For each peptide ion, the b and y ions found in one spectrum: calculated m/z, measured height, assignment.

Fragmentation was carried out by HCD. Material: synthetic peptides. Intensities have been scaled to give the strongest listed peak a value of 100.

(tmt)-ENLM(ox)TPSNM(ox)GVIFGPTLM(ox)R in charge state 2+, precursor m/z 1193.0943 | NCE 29
175.1190 Th, 43 "y1"; 359.2128 Th, 71 "b1"; 473.2557 Th, 71 "b2"; 586.3398 Th, 100 "b3"; 690.3604 Th, 43 "y6";
733.3752 Th, 71 "b4"; 834.4229 Th, 100 "b5"; 837.4287 Th, 29 "y7"; 950.5128 Th, 29 "y8"; 1106.6027 Th, 29 "y10";
1132.5505 Th, 14 "b8"; 1435.6759 Th, 14 "b11"; 1548.7599 Th, 14 "b12"; 1551.7657 Th, 43 "y14"

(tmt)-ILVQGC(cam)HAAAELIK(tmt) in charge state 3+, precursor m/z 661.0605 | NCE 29
343.2543 Th, 3 "b1"; 376.2757 Th, 31 "y1"; 456.3383 Th, 4 "b2"; 489.3598 Th, 37 "y2"; 519.2918 Th, 70 "b7(2+)";
541.3320 Th, 15 "y8(2+)"; 554.8104 Th, 96 "b8(2+)"; 555.4067 Th, 5 "b3"; 590.3289 Th, 100 "b9(2+)"; 602.4438 Th, 31 "y3";
621.3473 Th, 1 "y9(2+)"; 625.8475 Th, 61 "b10(2+)"; 649.8580 Th, 3 "y10(2+)"; 683.4653 Th, 5 "b4"; 690.3688 Th, 90 "b11(2+)";
731.4865 Th, 38 "y4"; 740.4868 Th, 5 "b5"; 746.9108 Th, 47 "b12(2+)"; 763.4216 Th, 1 "y12(2+)"; 802.5236 Th, 45 "y5";
803.4528 Th, 12 "b13(2+)"; 819.9636 Th, 5 "y13(2+)"; 873.5607 Th, 54 "y6"; 900.5175 Th, 22 "b6"; 944.5978 Th, 23 "y7";
1037.5763 Th, 2 "b7"; 1081.6567 Th, 2 "y8"

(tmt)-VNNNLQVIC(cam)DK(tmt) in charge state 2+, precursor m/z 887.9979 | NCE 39
329.2386 Th, 39 "b1"; 376.2757 Th, 100 "y1"; 443.2816 Th, 23 "b2"; 491.3027 Th, 17 "y2"; 557.3245 Th, 19 "b3";
651.3333 Th, 47 "y3"; 671.3674 Th, 43 "b4"; 764.4174 Th, 41 "y4"; 784.4515 Th, 31 "b5"; 863.4858 Th, 24 "y5";
912.5101 Th, 51 "b6"; 991.5444 Th, 15 "y6"; 1011.5784 Th, 28 "b7"; 1104.6284 Th, 8 "y7"; 1124.6625 Th, 13 "b8";
1218.6714 Th, 5 "y8"; 1284.6931 Th, 2 "b9"; 1332.7144 Th, 3 "y9"; 1399.7201 Th, 10 "b10"; 1446.7572 Th, 8 "y10"

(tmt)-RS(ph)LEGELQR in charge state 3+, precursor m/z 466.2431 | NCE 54
175.1190 Th, 100 "y1"; 193.6393 Th, 82 "b1(2+)"; 277.1385 Th, 9 "b2(2+)"; 303.1775 Th, 22 "y2"; 366.1878 Th, 3 "y6(2+)";
386.2713 Th, 8 "b1"; 416.2616 Th, 23 "y3"; 545.3042 Th, 3 "y4"; 602.3256 Th, 12 "y5"; 731.3682 Th, 6 "y6"

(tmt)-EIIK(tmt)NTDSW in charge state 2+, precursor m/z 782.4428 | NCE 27
359.2128 Th, 8 "b1"; 471.8231 Th, 5 "b4(2+)"; 472.2969 Th, 6 "b2"; 528.8445 Th, 5 "b5(2+)"; 579.3683 Th, 6 "b6(2+)";
585.3809 Th, 5 "b3"; 636.8818 Th, 100 "b7(2+)"; 680.3978 Th, 19 "b8(2+)"; 979.5046 Th, 4 "y6"; 1092.5887 Th, 3 "y7";
1205.6727 Th, 4 "y8"

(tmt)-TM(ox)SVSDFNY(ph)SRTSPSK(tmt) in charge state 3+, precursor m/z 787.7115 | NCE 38
280.6839 Th, 14 "y3(2+)"; 331.2179 Th, 52 "b1"; 376.2757 Th, 38 "y1"; 452.7743 Th, 11 "y6(2+)"; 463.3078 Th, 18 "y2";
478.2533 Th, 9 "b2"; 496.2903 Th, 11 "y7(2+)"; 560.3605 Th, 100 "y3"; 565.2853 Th, 7 "b3"; 617.8052 Th, 6 "y8(2+)";
647.3926 Th, 45 "y4"; 664.3537 Th, 10 "b4"; 674.8266 Th, 6 "y9(2+)"; 751.3857 Th, 12 "b5"; 805.8743 Th, 9 "y11(2+)";
807.3470 Th, 4 "b11(2+)"; 849.3903 Th, 17 "y12(2+)"; 866.4127 Th, 23 "b6"; 898.9245 Th, 12 "y13(2+)"; 942.4406 Th, 9 "y14(2+)";
1013.4811 Th, 19 "b7"

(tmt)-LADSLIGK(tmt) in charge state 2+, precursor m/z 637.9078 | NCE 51
343.2543 Th, 45 "b1"; 376.2757 Th, 13 "y1"; 414.2914 Th, 21 "b2"; 433.2972 Th, 29 "y2"; 529.3184 Th, 100 "b3";
546.3813 Th, 10 "y3"; 616.3503 Th, 42 "b4"; 659.4653 Th, 2 "y4"; 729.4344 Th, 8 "b5"; 746.4974 Th, 4 "y5"

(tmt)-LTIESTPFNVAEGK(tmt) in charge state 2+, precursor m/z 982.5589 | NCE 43
343.2543 Th, 92 "b1"; 376.2757 Th, 26 "y1"; 433.2972 Th, 70 "y2"; 444.3019 Th, 100 "b2"; 557.3860 Th, 35 "b3";
562.3398 Th, 25 "y3"; 633.3769 Th, 34 "y4"; 686.4286 Th, 51 "b4"; 732.4453 Th, 11 "y5"; 773.4606 Th, 26 "b5";
846.4882 Th, 19 "y6"; 874.5083 Th, 16 "b6"; 993.5566 Th, 3 "y7"; 1090.6094 Th, 18 "y8"; 1118.6295 Th, 2 "b8";
1191.6571 Th, 2 "y9"; 1232.6724 Th, 5 "b9"; 1278.6891 Th, 2 "y10"; 1331.7408 Th, 1 "b10"; 1407.7317 Th, 1 "y11"

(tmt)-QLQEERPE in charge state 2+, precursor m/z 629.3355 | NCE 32
245.1132 Th, 61 "y2"; 358.2288 Th, 56 "b1"; 401.2143 Th, 26 "y3"; 471.3128 Th, 23 "b2"; 507.2825 Th, 100 "b6(2+)";
530.2569 Th, 68 "y4"; 555.8089 Th, 19 "b7(2+)"; 599.3714 Th, 22 "b3"; 728.4140 Th, 59 "b4"; 857.4566 Th, 32 "b5";
900.4421 Th, 37 "y7"

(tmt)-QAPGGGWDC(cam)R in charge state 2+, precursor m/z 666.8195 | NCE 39
175.1190 Th, 9 "y1"; 335.1496 Th, 100 "y2"; 358.2288 Th, 46 "b1"; 429.2659 Th, 33 "b2"; 450.1765 Th, 1 "y3";
452.6902 Th, 1 "y8(2+)"; 583.3401 Th, 2 "b4"; 640.3616 Th, 3 "b5"; 697.3831 Th, 6 "b6"; 750.2988 Th, 1 "y6";
807.3203 Th, 2 "y7"; 883.4623 Th, 2 "b7"; 904.3730 Th, 13 "y8"; 975.4101 Th, 7 "y9"; 998.4893 Th, 11 "b8"

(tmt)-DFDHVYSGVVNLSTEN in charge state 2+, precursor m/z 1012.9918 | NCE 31
133.0608 Th, 4 "y1"; 262.1034 Th, 7 "y2"; 345.1971 Th, 7 "b1"; 363.1510 Th, 9 "y3"; 450.1831 Th, 7 "y4";
492.2656 Th, 2 "b2"; 563.2672 Th, 5 "y5"; 575.7720 Th, 74 "b8(2+)"; 607.2925 Th, 30 "b3"; 625.3062 Th, 86 "b9(2+)";
674.8404 Th, 61 "b10(2+)"; 677.3101 Th, 6 "y6"; 709.8492 Th, 2 "y13(2+)"; 731.8618 Th, 100 "b11(2+)"; 744.3514 Th, 37 "b4";
776.3785 Th, 2 "y7"; 788.4039 Th, 59 "b12(2+)"; 831.9199 Th, 9 "b13(2+)"; 843.4199 Th, 46 "b5"; 946.9650 Th, 5 "b15(2+)";
1006.4832 Th, 25 "b6"; 1093.5151 Th, 8 "b7"; 1150.5366 Th, 9 "b8"; 1249.6051 Th, 22 "b9"; 1348.6735 Th, 14 "b10";
1462.7164 Th, 4 "b11"

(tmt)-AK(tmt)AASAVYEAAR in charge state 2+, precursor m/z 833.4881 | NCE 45
175.1190 Th, 100 "y1"; 246.1561 Th, 12 "y2"; 301.2073 Th, 31 "b1"; 317.1932 Th, 52 "y3"; 446.2358 Th, 10 "y4";
479.8079 Th, 88 "b6(2+)"; 529.3422 Th, 50 "b7(2+)"; 609.2991 Th, 8 "y5"; 610.8738 Th, 19 "b8(2+)"; 658.4652 Th, 23 "b2";
675.3951 Th, 18 "b9(2+)"; 729.5023 Th, 17 "b3"; 779.4046 Th, 10 "y7"; 887.5715 Th, 17 "b5"; 937.4738 Th, 6 "y9";
958.6086 Th, 18 "b6"; 1008.5109 Th, 10 "y10"; 1057.6770 Th, 10 "b7"